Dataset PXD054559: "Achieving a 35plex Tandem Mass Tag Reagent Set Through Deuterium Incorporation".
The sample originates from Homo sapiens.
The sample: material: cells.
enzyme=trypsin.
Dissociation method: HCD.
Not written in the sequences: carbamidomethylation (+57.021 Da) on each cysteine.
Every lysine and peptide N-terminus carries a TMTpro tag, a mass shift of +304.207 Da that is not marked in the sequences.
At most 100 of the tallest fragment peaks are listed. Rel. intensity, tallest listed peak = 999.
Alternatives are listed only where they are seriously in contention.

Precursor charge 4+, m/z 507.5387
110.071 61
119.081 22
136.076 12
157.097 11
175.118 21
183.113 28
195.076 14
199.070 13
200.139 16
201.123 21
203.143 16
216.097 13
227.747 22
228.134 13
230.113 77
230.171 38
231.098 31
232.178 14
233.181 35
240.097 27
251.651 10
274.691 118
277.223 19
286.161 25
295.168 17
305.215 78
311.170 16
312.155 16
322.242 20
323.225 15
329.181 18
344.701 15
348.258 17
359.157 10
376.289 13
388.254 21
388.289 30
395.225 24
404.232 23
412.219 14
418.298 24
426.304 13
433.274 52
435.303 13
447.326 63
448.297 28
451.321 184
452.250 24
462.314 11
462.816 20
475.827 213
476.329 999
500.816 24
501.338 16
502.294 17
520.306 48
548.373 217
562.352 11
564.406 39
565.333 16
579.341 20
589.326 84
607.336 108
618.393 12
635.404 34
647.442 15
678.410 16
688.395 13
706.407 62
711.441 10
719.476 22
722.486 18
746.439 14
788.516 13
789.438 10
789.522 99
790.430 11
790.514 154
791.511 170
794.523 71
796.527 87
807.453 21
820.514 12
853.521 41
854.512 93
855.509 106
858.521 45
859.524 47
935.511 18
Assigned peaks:
451.321 → y1
548.373 → y2
274.691 → y2^2
635.404 → y3
433.274 → b1
520.306 → b2
607.336 → b3
706.407 → b4
807.453 → b5
935.511 → b6
746.439 → y4-NH3
502.294 → b2-H2O
589.326 → b3-H2O
688.395 → b4-H2O
789.438 → b5-H2O
790.430 → b5-NH3
579.341 → a3
678.410 → a4
311.170 → int(VTQ-H2O)
329.181 → int(VTQ)
359.157 → int(TEQ)
305.215 → tag ion
Candidate: QSSVTQVTEQSPK (confident)
Chemical formula: C74[13C]14H149N19[15N]4O30
Calculated mass: 2026.1192 Da
Explained intensity: 26%
Bond coverage: 9 of 12
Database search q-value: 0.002
Organism: Homo sapiens